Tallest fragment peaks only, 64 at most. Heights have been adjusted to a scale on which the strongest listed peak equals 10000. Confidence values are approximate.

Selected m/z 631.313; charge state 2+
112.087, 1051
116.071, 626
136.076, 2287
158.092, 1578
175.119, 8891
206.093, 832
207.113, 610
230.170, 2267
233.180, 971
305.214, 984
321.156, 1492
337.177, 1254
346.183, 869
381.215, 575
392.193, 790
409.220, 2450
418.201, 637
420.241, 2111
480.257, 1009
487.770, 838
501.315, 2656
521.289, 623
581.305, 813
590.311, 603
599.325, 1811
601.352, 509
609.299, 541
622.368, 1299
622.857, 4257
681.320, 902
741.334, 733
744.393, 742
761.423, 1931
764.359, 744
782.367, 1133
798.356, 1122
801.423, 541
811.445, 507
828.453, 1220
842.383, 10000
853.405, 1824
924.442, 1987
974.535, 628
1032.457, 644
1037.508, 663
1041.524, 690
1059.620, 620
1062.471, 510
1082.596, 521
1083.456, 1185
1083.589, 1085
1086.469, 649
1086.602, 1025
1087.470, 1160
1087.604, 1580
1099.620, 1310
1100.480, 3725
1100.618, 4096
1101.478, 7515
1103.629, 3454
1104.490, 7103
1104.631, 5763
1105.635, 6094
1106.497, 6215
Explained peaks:
175.12 → y1 +R
409.22 → y3 +AY
480.26 → y4 +A
581.31 → y5 +T
741.33 → y6 +C(cam)
842.38 → y7 +T
420.24 → b1 +(tmtpro)-D
521.29 → b2 +T
681.32 → b3 +C(cam)
782.37 → b4 +T
853.41 → b5 +A
924.44 → b6 +A
158.09 → y1-NH3
321.16 → y2-NH3
392.19 → y3-NH3
764.36 → b4-H2O
112.09 → immonium R-NH3
136.08 → immonium Y
305.21 → cleaved tag
Sequence: (tmtpro)-DTC(cam)TAAYR
How sure: 0.99
PTMs: a TMTpro tag on the N-terminus and carbamidomethylation on C3 | Formula: C46[13C]7H85N13[15N]2O18S | Theoretical neutral mass: 1260.6093 Da | Explained intensity: 33% | Protein match: Exocyst complex component 4 (EXOC4, Q96A65) | Organism: Homo sapiens | Order not fixed by the main ion series: none

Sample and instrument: Recorded for this sample: organism: Homo sapiens; influenza A virus; strain: A549; material: cells; fraction: F14. The proteins were cleaved with trypsin. Precursors were fragmented using HCD.